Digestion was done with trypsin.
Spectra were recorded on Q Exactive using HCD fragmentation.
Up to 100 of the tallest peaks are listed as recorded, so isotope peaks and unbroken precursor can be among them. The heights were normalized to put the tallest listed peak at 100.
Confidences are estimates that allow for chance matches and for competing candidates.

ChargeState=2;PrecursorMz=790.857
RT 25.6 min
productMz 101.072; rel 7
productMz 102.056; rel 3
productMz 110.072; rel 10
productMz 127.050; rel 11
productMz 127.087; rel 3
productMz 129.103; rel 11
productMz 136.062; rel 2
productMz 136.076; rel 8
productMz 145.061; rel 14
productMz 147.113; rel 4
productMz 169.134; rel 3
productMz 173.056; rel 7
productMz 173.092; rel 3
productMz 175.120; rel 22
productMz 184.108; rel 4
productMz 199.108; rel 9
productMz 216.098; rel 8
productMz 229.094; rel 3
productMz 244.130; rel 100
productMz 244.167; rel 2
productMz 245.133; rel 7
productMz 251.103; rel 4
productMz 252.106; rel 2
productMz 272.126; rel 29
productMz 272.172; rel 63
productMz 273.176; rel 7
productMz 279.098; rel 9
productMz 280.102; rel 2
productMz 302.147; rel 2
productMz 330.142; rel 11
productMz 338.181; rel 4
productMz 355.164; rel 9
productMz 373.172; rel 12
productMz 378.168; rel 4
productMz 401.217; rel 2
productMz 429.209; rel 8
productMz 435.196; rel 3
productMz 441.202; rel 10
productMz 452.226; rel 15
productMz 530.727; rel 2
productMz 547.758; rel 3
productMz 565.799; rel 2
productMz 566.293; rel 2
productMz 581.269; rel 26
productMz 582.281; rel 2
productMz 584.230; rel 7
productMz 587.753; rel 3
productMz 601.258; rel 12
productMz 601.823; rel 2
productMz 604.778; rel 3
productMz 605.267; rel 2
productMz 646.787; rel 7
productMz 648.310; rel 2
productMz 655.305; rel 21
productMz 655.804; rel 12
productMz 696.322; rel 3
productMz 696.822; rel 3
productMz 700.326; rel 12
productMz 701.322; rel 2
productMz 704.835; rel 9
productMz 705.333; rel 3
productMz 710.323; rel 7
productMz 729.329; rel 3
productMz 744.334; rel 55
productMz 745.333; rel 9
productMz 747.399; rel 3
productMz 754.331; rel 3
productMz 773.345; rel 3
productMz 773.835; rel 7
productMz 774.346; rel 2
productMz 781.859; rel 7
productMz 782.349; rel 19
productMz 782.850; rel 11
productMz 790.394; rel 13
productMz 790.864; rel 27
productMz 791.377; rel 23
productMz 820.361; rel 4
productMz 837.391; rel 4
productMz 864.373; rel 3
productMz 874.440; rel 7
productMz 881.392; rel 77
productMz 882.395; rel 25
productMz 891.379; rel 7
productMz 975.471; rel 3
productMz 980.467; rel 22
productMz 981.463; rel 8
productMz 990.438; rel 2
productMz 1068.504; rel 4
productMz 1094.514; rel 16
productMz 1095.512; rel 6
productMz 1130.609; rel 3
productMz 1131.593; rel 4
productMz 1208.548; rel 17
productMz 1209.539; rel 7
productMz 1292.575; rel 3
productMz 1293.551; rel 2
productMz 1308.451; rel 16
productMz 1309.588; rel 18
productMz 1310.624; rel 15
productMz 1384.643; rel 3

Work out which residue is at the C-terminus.
It is arginine (R).

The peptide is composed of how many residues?
The peptide is 12 residues long.

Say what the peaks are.
175.120	y1
338.181	y2
452.226	y3
581.269	y4
744.334	y5
881.392	y6
441.202	y6++
980.467	y7
1094.514	y8
547.758	y8++
1208.548	y9
604.778	y9++
1309.588	y10
655.305	y10++
704.835	y11++
173.056	b1
272.126	b2
373.172	b3
601.258	b5
700.326	b6
837.391	b7
435.196	y3-NH3
864.373	y6-NH3
1292.575	y10-NH3
646.787	y10-NH3++
696.322	y11-NH3++
355.164	b3-H2O
584.230	b5-NH3
820.361	b7-NH3
145.061	a1
244.130	a2
781.859	precursor-H2O++
782.349	precursor-NH3++
790.864	precursor++
216.098	int(TN)
229.094	int(NN)
330.142	int(TNN)
429.209	int(VTNN)
102.056	imm(E)
110.072	imm(H)
136.076	imm(Y)
245.133	a2 13C
655.804	y10++ 13C
696.822	y11-NH3++ 13C
705.333	y11++ 13C
745.333	y5 13C
782.850	precursor-NH3++ 13C
882.395	y6 13C
981.463	y7 13C
1095.512	y8 13C

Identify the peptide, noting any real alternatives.
#1 [Carbamidomethyl]-DVTNNVHYENYR (confidence 0.85)
#2 D[Carbamidomethyl]VTNNVHYENYR (confidence 0.05)
The peaks do not settle the modification site.

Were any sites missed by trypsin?
No, none.

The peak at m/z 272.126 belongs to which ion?
m/z 272.126 is b2: the first 2 residues (DV), charge 1+.

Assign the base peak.
The m/z 244.130 peak is a2, meaning the first 2 residues (DV), charge 1+, minus CO.